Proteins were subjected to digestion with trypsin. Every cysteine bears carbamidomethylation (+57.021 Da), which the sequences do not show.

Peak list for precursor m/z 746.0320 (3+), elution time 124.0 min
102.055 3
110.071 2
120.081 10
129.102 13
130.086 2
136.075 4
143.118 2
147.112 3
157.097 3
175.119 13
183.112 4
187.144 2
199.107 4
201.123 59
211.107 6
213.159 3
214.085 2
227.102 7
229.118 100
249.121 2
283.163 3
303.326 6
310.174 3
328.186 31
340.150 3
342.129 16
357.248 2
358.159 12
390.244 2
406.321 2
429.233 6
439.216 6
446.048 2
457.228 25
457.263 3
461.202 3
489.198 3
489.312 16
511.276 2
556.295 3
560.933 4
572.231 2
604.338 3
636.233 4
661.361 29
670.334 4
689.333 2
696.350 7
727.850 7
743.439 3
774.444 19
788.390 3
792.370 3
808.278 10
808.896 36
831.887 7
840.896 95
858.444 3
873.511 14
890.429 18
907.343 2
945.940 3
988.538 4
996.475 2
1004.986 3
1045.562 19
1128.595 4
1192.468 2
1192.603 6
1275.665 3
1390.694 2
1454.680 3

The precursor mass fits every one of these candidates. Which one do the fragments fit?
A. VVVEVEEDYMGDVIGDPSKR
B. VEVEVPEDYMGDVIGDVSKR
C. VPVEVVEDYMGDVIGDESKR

B, i.e. VEVEVPEDYMGDVIGDVSKR.

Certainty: 0.99
Peak identities: 175.119 (y_1), 390.244 (y_3), 489.312 (y_4), 604.338 (y_5), 661.361 (y_6), 774.444 (y_7), 873.511 (y_8), 988.538 (y_9), 1045.562 (y_10), 670.334 (y_12^2+), 1454.680 (y_13), 727.850 (y_13^2+), 792.370 (y_14^2+), 840.896 (y_15^2+), 890.429 (y_16^2+), 229.118 (b_2), 328.186 (b_3), 457.228 (b_4), 556.295 (b_5), 831.887 (y_15-H2O^2+), 945.940 (y_17-H2O^2+), 211.107 (b_2-H2O), 310.174 (b_3-H2O), 439.216 (b_4-H2O), 201.123 (a_2), 429.233 (a_4), 199.107 (PE-CO internal), 213.159 (VI internal), 227.102 (PE internal), 340.150 (EVE-H2O internal), 342.129 (PED internal), 358.159 (EVE internal), 636.233 (PEDYM internal), 102.055 (imm(E)), 136.075 (imm(Y))